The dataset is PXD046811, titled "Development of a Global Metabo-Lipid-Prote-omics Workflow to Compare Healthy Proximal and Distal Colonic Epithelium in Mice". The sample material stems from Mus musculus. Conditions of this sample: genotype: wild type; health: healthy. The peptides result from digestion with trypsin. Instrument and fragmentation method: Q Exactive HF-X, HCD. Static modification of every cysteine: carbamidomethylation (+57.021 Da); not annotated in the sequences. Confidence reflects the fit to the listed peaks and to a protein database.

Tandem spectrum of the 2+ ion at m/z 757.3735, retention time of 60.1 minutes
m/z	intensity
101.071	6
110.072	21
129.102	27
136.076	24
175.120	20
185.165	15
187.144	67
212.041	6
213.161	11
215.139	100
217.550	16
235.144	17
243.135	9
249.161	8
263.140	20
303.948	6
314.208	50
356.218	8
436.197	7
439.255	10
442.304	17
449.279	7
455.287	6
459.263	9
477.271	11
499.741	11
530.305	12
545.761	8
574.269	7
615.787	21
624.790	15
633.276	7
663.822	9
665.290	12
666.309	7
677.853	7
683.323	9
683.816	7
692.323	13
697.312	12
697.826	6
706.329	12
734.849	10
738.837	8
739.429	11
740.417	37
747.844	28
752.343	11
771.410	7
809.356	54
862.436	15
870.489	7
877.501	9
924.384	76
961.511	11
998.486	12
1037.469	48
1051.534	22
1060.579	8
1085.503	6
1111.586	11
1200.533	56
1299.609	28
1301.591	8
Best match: TIVYLDGSTQTCR
Estimated confidence: 0.99
Modified residues: only the fixed ones
Formula: C63H104N18O23S
Bond coverage: 8 of 12
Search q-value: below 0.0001
Residues the ladder does not order: T1-I2, S8-Q10, T11-C12
Annotation: 215.139 is b2; 924.384 is y8; 187.144 is a2; 1200.533 is y10; 809.356 is y7; 314.208 is b3; 1037.469 is y9; 1299.609 is y11; 136.076 is Y immonium; 263.140 is internal-VY; 175.120 is y1; 235.144 is internal-VY-CO; 185.165 is internal-IV-CO; 477.271 is b4; 213.161 is internal-IV; 752.343 is y6; 459.263 is b4-H2O; 449.279 is a4; 436.197 is y3; 101.071 is Q immonium